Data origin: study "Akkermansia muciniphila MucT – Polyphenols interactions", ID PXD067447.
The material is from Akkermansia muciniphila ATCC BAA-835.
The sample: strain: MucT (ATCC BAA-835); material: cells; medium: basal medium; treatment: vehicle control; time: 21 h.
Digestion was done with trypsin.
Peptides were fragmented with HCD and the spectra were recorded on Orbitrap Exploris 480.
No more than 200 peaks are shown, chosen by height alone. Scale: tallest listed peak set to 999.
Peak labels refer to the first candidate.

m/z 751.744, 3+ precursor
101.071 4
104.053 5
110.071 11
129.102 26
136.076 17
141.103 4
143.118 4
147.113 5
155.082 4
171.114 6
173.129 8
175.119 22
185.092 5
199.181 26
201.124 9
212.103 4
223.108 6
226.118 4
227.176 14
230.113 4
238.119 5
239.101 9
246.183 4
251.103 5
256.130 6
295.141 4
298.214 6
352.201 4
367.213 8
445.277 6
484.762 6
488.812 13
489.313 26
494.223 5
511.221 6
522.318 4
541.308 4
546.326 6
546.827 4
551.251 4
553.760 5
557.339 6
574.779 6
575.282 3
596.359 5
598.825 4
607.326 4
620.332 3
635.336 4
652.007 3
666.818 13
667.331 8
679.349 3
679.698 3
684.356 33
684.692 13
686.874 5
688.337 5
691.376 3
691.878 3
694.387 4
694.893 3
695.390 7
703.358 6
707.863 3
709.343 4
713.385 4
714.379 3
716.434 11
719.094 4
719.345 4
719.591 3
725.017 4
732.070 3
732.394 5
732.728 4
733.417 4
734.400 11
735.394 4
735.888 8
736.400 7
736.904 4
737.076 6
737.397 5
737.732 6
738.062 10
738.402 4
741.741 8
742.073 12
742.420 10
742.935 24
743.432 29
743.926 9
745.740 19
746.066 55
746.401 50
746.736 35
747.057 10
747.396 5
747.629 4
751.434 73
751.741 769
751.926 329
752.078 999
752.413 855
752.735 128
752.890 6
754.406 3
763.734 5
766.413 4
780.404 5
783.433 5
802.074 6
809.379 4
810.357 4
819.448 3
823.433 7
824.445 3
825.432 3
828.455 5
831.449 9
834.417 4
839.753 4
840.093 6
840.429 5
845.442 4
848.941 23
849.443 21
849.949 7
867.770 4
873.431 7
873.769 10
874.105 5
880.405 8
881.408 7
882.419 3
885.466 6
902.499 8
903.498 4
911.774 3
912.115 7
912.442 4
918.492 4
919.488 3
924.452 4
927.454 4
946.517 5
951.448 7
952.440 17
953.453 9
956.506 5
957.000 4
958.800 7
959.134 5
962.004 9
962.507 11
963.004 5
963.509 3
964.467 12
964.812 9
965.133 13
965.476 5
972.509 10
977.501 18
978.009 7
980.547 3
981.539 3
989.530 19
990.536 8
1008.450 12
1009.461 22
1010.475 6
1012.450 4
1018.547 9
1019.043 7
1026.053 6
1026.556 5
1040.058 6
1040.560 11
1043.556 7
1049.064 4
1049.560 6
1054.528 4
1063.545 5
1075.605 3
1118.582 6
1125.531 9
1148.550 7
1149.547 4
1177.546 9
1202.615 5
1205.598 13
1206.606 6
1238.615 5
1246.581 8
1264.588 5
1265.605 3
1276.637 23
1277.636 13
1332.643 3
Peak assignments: 110.071 H immonium, 173.129 a2, 175.119 y1, 201.124 b2, 557.339 b5, 607.326 y10(2+), 667.331 int PHREF, 691.376 y12-18(2+), 691.878 y12-18(2+) isotope, 694.387 y6, 735.888 y13(2+), 745.740 p-18(3+), 746.066 p-17(3+), 746.401 p-17(3+) isotope, 746.736 p-17(3+) 2nd isotope, 751.741 p(3+), 752.078 p(3+) isotope, 752.413 p(3+) 2nd isotope, 766.413 b7-17, 780.404 b14(2+), 783.433 b7, 823.433 y7, 845.442 b15-17(2+), 848.941 y15(2+), 849.443 y15(2+) isotope, 849.949 y15(2+) 2nd isotope, 918.492 y16-17(2+), 962.004 y17-17(2+), 962.507 y17-17(2+) isotope, 963.004 y17-17(2+) 2nd isotope, 963.509 y17-17(2+) 3rd isotope, 989.530 b18(2+), 1018.547 y18-17(2+), 1019.043 y18-17(2+) isotope, 1040.058 b19(2+), 1040.560 b10
Match: SLLSRPEAVSPHREFLASTR (confidence 0.90)
Elemental formula: C98H161N31O30; Calculated monoisotopic mass: 2252.2026 Da; Cleavages seen: 8 of 19; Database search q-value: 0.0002; Taxon: Akkermansia muciniphila; Residues whose order the peaks leave open: S1-L2, L3-R5, P6-E7, A8-S10, P11-R13, F15-S18